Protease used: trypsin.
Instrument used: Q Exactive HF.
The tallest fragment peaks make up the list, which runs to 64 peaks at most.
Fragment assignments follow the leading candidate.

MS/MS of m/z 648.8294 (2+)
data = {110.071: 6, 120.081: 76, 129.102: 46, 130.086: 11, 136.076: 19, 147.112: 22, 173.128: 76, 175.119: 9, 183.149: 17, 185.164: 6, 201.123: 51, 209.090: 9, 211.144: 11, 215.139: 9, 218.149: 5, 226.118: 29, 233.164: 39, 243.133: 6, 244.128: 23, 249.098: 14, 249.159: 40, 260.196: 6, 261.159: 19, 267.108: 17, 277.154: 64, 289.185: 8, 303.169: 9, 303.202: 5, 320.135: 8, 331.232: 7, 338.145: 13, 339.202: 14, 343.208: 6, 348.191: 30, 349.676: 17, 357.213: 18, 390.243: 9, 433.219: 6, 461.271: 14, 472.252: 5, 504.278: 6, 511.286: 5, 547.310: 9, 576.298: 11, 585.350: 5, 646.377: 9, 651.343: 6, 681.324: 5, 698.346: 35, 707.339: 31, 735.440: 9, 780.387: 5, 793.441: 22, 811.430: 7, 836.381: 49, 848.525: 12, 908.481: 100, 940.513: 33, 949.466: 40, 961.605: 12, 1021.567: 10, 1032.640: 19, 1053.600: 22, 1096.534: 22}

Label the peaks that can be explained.
147.112: y1 +K
218.149: y2 +A
289.185: y3 +A
576.298: y6 +DAT
707.339: y7 +M
949.466: y9 +LE
1096.534: y10 +F
201.123: b2 +SL
348.191: b3 +F
461.271: b4 +L
836.381: b7 +EMD
129.102: y1-H2O
130.086: y1-NH3
173.128: a2
226.118: ATA-H2O internal
244.128: ATA internal
120.081: immonium F

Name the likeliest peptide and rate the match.
SLFLEMDATAAK (very high, 99%)
Probably mixed in: IYIPLPEEPAR, 2+, precursor 649.36. Ions: y1 175.119, b2 277.154, y3 343.208, y4 472.252, y6 698.346, y7 811.430, y8 908.481, y9 1021.567